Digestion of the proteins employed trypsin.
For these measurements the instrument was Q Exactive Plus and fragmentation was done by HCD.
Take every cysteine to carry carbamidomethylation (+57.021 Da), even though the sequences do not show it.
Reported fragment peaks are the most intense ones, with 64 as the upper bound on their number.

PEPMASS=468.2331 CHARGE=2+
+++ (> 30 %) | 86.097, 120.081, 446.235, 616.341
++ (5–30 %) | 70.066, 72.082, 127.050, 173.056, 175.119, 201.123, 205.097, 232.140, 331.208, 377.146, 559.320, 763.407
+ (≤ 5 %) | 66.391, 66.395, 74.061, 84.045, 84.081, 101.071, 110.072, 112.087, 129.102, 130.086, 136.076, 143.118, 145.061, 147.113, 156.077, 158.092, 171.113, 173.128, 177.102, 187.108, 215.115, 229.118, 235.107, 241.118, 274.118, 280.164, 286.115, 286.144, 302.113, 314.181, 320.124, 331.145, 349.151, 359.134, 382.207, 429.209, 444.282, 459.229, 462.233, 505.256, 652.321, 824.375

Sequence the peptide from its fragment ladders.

Charge 2+ and m/z 468.2331 put the neutral mass of the precursor at 934.452 Da.

Reading the y ions from the C-terminus, with water plus a proton (19.018) as the start:
y1 175.119: +156.101 = R
y2 232.140: +57.021 = G
y3 331.208: +99.068 = V
y4 446.235: +115.027 = D
y5 559.320: +113.085 = L/I
y6 616.341: +57.021 = G
y7 763.407: +147.066 = F
Spacing between the final y ion and MH+: 172.05 = perhaps D + G (order unknown)

Beginning at a proton (1.007), read the b ions from the N-terminus:
b2 173.056: +172.049 = perhaps D + G (order unknown)
b3 320.124: +147.068 = F
b4 377.146: +57.022 = G

What the steps support is [gap 172.049]FGLDVGR; they leave the rest open. Each L may be isoleucine.

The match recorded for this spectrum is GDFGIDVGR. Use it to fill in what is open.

GD weighs 172.048, for the gap of 172.049.
The whole peptide comes to 934.451 Da, against 934.452 measured.

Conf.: 0.99
Ion assignments: {"175.119": "y1", "232.140": "y2", "331.208": "y3", "446.235": "y4", "559.320": "y5", "280.164": "y5++", "616.341": "y6", "763.407": "y7", "382.207": "y7++", "173.056": "b2", "320.124": "b3", "377.146": "b4", "158.092": "y1-NH3", "215.115": "y2-NH3", "314.181": "y3-NH3", "429.209": "y4-NH3", "302.113": "b3-H2O", "359.134": "b4-H2O", "145.061": "a2", "349.151": "a4", "459.229": "precursor-H2O++", "143.118": "int GI-CO", "171.113": "int GI", "177.102": "int FG-CO", "201.123": "int ID-CO", "205.097": "int FG", "229.118": "int ID", "72.082": "immonium V", "86.097": "immonium L/I", "112.087": "immonium R-NH3", "120.081": "immonium F"}